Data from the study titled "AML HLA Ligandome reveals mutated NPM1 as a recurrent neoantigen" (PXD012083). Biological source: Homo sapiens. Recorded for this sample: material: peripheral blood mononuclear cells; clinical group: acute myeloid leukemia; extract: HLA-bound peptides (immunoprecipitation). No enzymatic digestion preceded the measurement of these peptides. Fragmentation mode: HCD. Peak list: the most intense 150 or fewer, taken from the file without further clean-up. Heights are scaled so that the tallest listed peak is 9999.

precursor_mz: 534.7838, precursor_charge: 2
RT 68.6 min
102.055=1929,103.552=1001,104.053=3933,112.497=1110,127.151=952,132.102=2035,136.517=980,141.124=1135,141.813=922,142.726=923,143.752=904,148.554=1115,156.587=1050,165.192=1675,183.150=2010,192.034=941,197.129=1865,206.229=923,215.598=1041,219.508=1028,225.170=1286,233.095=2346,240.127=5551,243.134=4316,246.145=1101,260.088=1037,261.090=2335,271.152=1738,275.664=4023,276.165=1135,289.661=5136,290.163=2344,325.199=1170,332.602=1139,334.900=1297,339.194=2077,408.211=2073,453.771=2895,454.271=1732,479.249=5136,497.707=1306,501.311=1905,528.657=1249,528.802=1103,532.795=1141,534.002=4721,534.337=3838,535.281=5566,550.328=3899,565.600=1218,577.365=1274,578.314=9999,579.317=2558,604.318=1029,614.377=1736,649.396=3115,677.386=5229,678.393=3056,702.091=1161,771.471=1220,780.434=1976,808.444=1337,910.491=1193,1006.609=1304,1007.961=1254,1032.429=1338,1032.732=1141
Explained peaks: y1 132.102, b2 271.152, b3 408.211, b4 479.249, b4++ 240.127, b5 578.314, b5++ 289.661, b6 677.386, b6++ 339.194, y2-H2O 243.134, imm E 102.055, imm M 104.053, b5++ 13C 290.163, b5 13C 579.317, b6 13C 678.393
Leading candidate: NRHAVVMEL
Match confidence: 99%
Lower-ranked matches: none
Calculated mass: 1067.5546 Da
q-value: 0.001
Protein: Serine/threonine-protein kinase RIO2 (RIOK2, Q9BVS4)
Location: 182-190
Species: Homo sapiens
Neutral mass: 1067.553 Da
Order not fixed by the main ion series: N1-R2, M7-E8